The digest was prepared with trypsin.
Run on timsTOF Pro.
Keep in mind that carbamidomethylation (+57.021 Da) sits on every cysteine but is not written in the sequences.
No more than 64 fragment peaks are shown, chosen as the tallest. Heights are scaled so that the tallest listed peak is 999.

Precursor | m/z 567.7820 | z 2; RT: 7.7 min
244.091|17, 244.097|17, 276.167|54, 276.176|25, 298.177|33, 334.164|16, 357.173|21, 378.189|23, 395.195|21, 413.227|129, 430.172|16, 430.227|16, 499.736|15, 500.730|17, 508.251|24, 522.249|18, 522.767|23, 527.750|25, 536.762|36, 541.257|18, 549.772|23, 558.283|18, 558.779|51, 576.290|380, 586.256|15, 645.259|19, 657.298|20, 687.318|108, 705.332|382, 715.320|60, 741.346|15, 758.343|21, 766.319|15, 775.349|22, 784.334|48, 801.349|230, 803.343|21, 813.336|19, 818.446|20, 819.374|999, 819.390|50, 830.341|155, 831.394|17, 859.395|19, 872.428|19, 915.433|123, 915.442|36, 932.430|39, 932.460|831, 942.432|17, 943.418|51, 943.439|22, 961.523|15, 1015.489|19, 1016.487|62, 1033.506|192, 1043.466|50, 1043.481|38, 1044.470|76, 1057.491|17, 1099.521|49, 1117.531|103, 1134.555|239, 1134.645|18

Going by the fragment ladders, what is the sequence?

With a charge of 2+, the precursor at m/z 567.7820 amounts to 1133.549 Da as a neutral molecule.

y series | from C-terminus | start H2O + H+ (19.018):
y2 276.167: +257.149 = a gap that fits E + K, or R + T (order open)
y3 413.227: +137.060 = H
y4 576.290: +163.063 = Y
y5 705.332: +129.042 = E
y6 819.374: +114.042 = N
y7 932.460: +113.086 = L/I
y8 1033.506: +101.046 = T
Beyond the last y ion, up to the whole peptide (MH+): 101.05 = T

The b-ion series, read from the N-terminus, with a start of 1.007 (one proton):
b? 430.227: +429.220 = residues left unassigned
b? 859.395: +429.168 = residues left unassigned
Remainder from the last b ion to MH+ minus water: 257.15 = a gap that fits E + K, or R + T (order open)

Together the steps give TTLNEYH[gap 257.149], with each open stretch written as its mass. L stands for leucine or isoleucine, which have the same mass.

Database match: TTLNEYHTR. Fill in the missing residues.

257.149 Da is TR, whose residues add up to 257.149.
Peptide mass: 1133.547 Da (calculated).

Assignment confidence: almost certain
Peak identities: int NE = 244.091 | y2+ = 276.167 | b3-H2O+ = 298.177 | y3+ = 413.227 | int EYH = 430.172 | b4+ = 430.227 | y8-H2O++ = 508.251 | b5-H2O+ = 541.257 | y4-H2O+ = 558.283 | p-H2O++ = 558.779 | y4+ = 576.290 | y5-H2O+ = 687.318 | y5+ = 705.332 | y6+ = 819.374 | b7+ = 859.395 | y7-NH3+ = 915.433 | y7+ = 932.460 | b8-H2O+ = 942.432 | b8-NH3+ = 943.418 | y8-H2O+ = 1015.489 | y8-NH3+ = 1016.487 | y8+ = 1033.506 | p+ = 1134.555